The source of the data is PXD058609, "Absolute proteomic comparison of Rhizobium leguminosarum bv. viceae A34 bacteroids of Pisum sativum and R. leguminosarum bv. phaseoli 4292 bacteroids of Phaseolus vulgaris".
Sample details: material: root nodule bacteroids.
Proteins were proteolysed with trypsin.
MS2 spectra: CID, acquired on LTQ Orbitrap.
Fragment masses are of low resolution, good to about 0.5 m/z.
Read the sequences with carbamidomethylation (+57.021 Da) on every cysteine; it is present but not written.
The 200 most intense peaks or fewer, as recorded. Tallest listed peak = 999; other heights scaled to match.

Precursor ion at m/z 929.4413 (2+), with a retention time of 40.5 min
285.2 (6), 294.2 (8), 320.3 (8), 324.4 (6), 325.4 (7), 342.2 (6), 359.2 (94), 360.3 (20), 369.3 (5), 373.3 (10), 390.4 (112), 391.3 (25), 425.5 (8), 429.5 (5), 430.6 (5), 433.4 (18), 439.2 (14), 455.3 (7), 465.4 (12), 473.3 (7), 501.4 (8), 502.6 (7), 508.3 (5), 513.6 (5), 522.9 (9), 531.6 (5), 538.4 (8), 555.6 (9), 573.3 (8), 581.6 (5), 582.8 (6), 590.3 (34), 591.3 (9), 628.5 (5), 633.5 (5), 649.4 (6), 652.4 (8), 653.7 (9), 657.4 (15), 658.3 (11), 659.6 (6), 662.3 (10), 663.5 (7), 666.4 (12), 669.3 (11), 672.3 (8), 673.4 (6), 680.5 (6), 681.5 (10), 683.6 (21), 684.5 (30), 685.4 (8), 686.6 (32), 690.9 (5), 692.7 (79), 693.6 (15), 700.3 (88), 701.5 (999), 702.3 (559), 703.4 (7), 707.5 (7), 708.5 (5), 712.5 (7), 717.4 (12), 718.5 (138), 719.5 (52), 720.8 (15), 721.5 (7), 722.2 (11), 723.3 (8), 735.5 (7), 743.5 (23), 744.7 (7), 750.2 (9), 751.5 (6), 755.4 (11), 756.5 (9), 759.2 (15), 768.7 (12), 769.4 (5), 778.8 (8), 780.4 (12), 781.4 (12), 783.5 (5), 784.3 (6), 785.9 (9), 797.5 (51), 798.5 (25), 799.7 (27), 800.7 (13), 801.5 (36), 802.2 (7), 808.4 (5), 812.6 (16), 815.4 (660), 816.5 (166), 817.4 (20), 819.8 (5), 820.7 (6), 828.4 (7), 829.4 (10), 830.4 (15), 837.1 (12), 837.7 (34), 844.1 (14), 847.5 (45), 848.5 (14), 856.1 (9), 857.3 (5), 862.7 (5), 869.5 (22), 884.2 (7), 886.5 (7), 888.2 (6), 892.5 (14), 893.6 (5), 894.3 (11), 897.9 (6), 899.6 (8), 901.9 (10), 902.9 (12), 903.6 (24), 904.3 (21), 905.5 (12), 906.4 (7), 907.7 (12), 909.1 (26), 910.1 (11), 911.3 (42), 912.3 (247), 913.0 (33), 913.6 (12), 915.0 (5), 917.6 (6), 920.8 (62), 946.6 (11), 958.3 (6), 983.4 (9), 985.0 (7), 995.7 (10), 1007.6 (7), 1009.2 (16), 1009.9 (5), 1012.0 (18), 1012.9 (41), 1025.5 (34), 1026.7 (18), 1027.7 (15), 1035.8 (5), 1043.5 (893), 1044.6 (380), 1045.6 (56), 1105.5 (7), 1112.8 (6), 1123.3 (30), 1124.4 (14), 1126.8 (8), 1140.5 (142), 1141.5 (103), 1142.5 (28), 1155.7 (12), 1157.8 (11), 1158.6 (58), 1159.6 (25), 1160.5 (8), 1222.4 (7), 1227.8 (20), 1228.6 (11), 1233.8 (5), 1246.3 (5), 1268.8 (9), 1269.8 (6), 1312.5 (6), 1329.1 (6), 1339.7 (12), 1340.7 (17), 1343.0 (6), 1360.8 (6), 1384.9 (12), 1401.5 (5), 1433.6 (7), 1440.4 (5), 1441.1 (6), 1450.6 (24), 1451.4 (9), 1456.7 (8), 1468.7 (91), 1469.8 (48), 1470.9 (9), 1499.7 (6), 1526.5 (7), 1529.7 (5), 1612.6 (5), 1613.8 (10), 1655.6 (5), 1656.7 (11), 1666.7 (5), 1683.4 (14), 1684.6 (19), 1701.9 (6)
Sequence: GQGVDSRDPVEQAEGSAR
ID confidence: firm
Molecular formula: C73H120N26O31
Theoretical neutral mass: 1856.8613 Da
Precursor error: +3.6 ppm
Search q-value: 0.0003
From protein: Hydroxyethylthiazole kinase (thiM, B6A3G5)
Location: 137-154
Taxon: Rhizobium leguminosarum
Measured neutral mass: 1856.868 Da
Stretches of unproven order: G1-D5, S6-R7, A13-E14, G15-R18
Labelled peaks:
* 390.4 = y4
* 391.3 = y4 13C
* 590.3 = y6
* 591.3 = y6 13C
* 683.6 = b7-NH3
* 700.3 = b7
* 701.5 = y13^2
* 718.5 = y7
* 719.5 = y7 13C
* 797.5 = b8-H2O
* 815.4 = b8
* 816.5 = b8 13C
* 847.5 = y8
* 848.5 = y8 13C
* 912.3 = b9
* 1025.5 = y10-H2O
* 1026.7 = y10-H2O 13C
* 1043.5 = y10
* 1044.6 = y10 13C
* 1140.5 = b11
* 1141.5 = b11 13C
* 1158.6 = y11
* 1159.6 = y11 13C
* 1450.6 = b14-H2O
* 1468.7 = b14
* 1469.8 = b14 13C